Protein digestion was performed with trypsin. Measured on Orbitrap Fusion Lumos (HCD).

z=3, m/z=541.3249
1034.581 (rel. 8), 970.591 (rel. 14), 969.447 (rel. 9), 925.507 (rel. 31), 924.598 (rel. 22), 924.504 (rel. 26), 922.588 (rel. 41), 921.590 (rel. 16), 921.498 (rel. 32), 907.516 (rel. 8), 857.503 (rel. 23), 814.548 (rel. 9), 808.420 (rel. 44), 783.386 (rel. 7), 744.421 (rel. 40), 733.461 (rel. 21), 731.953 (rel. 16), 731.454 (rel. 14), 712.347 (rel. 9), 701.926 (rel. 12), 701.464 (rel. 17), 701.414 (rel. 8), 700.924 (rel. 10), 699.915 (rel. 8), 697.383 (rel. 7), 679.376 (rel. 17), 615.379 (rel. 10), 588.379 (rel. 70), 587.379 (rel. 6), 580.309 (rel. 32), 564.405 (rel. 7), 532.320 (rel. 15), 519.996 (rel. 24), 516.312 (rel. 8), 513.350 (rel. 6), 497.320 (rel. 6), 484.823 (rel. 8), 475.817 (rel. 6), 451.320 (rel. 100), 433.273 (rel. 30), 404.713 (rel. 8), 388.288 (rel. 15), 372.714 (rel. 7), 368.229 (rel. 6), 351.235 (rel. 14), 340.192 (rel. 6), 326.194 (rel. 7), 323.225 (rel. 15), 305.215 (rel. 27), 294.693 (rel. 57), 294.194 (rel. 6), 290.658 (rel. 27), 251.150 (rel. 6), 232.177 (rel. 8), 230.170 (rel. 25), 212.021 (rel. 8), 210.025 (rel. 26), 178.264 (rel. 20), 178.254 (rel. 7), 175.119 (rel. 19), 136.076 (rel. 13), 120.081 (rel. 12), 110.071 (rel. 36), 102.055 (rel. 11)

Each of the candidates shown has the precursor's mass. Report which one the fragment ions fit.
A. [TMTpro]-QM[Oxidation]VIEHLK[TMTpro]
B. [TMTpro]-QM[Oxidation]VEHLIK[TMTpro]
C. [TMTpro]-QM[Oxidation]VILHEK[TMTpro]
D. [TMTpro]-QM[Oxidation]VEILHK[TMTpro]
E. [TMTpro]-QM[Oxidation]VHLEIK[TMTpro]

Option D: [TMTpro]-QM[Oxidation]VEILHK[TMTpro].

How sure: 0.99
Ion assignments: imm. E at 102.055, imm. H at 110.071, y2++ at 294.693, intact tag at 305.215, y3++ at 351.235, b1 at 433.273, y1 at 451.320, b2-CH4SO at 516.312, parent-CH4SO+++ at 519.996, b2 at 580.309, y2 at 588.379, b3-CH4SO at 615.379, b3 at 679.376, y3 at 701.464, b4-CH4SO at 744.421, b4 at 808.420, y4 at 814.548, b5-CH4SO at 857.503, b5 at 921.498, b6-CH4SO at 970.591, b6 at 1034.581